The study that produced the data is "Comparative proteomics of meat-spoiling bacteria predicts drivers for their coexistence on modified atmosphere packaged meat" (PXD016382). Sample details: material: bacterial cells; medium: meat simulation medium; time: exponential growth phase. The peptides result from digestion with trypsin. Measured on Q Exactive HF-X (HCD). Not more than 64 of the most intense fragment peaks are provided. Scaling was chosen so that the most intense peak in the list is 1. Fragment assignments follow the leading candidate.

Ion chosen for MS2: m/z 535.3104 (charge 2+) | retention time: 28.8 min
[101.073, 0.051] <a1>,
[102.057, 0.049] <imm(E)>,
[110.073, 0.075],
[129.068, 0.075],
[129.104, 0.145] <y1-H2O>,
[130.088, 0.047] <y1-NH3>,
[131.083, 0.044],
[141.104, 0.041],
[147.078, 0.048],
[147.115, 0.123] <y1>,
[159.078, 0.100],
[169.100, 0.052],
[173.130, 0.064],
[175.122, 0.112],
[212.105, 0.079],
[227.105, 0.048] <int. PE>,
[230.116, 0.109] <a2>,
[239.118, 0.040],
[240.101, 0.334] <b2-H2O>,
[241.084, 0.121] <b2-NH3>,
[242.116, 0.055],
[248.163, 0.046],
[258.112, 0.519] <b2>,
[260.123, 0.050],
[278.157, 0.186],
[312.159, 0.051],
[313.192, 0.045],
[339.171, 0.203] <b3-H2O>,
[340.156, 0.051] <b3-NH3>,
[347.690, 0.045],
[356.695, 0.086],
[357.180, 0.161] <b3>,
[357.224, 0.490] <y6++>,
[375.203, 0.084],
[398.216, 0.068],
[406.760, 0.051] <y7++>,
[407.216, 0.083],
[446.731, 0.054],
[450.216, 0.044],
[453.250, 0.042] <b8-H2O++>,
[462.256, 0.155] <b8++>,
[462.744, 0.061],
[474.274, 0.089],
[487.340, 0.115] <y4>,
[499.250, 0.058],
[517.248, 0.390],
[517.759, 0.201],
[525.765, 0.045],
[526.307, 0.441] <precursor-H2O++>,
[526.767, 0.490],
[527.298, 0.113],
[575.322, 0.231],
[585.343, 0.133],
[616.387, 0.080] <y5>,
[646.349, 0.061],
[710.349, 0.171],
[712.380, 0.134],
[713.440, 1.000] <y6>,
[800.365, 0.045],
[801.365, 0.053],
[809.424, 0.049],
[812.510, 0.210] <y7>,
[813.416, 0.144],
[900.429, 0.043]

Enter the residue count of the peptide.
The peptide is 9 residues long.

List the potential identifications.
{"QEVPEAIRK": "confident"}

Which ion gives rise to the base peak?
Ion y6 is the peak at m/z 713.440: the last 6 residues (PEAIRK), charge 1+.

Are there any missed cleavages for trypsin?
The enzyme failed to cut after R8, giving a count of 1.

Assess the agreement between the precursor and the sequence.
We calculate m/z 535.3037, so the error is +12.6 ppm.

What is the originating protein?
Small ribosomal subunit protein uS5 (rpsE, A0AB35FZU4, Leuconostoc gelidum), residues 56 to 64 (shared; other genes: 2).